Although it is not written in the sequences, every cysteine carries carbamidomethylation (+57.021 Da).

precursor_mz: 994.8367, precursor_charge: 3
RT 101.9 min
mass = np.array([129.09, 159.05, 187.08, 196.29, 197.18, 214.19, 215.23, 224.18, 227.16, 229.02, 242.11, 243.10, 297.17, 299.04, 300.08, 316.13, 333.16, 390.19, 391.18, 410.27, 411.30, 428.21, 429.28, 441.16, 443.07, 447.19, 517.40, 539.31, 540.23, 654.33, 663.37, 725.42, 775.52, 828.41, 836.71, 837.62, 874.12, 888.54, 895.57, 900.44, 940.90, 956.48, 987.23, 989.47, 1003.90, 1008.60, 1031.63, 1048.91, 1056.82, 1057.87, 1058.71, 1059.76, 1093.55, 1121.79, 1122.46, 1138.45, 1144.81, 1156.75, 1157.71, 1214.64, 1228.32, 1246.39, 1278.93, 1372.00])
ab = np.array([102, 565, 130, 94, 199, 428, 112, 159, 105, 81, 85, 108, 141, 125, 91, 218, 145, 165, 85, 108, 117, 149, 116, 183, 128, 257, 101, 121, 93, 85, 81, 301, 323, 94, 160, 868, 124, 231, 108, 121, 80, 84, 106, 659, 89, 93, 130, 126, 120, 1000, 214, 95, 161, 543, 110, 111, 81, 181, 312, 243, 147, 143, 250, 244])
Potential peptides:
1. QLWENAGAPEVDPDRFAVVIGTGLGGGEK - fairly high
PTMs: none
Chemical formula: C132H204N36O43
Calculated mass: 2981.4883 Da
Precursor mass error: -0.0 ppm
Share of listed intensity explained: 34%
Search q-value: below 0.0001
Species: Mycolicibacterium smegmatis
Precursor neutral mass: 2981.488 Da
Residues whose order the peaks leave open: Q1-L2, E4-N5, A6-P9, E10-F16, A17-V19, G21-L24, G27-K29
Peak assignments:
129.09: y1-H2O
159.05: Imm-W
214.19: a2
224.18: b2-H2O or y5(2+)
242.11: b2
316.13: y3-NH3
333.16: y3
390.19: y4
410.27: b3-H2O
411.30: b3-NH3
428.21: b3
447.19: y5
539.31: b4-H2O
654.33: b5-NH3
725.42: b6-NH3
775.52: y9
888.54: y10
940.90: b17-NH3(2+)
1008.60: y20(2+)
1156.75: y24(2+)
1157.71: y13

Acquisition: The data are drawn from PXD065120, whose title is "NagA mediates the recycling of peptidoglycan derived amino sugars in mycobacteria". The sample originates from Mycolicibacterium smegmatis. Recorded for this sample: material: whole cells; medium: Middlebrook 7H9; time: mid-exponential phase (OD600 0.8); genotype: wild type. The proteins had been digested by trypsin. Measured on Orbitrap Fusion. Fragment m/z values are accurate only to about 0.5.